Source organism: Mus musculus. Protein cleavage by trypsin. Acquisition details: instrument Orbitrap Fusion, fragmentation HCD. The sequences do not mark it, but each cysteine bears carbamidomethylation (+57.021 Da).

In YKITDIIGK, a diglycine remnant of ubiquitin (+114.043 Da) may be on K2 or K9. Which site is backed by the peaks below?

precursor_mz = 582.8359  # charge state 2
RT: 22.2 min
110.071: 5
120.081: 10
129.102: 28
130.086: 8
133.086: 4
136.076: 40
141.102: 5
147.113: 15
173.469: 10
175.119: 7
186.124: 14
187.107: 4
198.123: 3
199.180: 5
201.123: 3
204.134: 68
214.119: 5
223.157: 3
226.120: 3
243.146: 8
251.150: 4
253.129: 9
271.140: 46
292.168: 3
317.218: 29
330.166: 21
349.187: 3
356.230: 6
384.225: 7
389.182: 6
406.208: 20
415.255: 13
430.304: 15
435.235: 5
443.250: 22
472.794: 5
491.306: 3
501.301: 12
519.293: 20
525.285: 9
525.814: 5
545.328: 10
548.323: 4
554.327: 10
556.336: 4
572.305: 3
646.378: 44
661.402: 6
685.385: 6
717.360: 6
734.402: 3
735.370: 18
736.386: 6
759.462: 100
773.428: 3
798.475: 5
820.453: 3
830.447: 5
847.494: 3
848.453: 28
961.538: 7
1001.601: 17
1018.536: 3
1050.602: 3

Modification site K2, peptide YK[+114.0429]ITDIIGK. The fragment evidence, y2 at 204.134, y6 at 646.378 and y7 at 759.462, agrees with K2 but not with K9.

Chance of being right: 0.99
Fragment ions:
y1	147.113
y2	204.134
y3	317.218
y4	430.304
y5	545.328
y6	646.378
y7	759.462
y8	1001.601
y8²⁺	501.301
b2	406.208
b3	519.293
b5	735.370
b6	848.453
b7	961.538
y1-H2O	129.102
y1-NH3	130.086
y2-H2O	186.124
y2-NH3	187.107
b2-NH3	389.182
b5-H2O	717.360
b6-H2O	830.447
a6	820.453
internal ITD	330.166
internal K[+114.0429]I	356.230
internal ITDI	443.250
internal K[+114.0429]ITD	572.305
immonium Y	136.076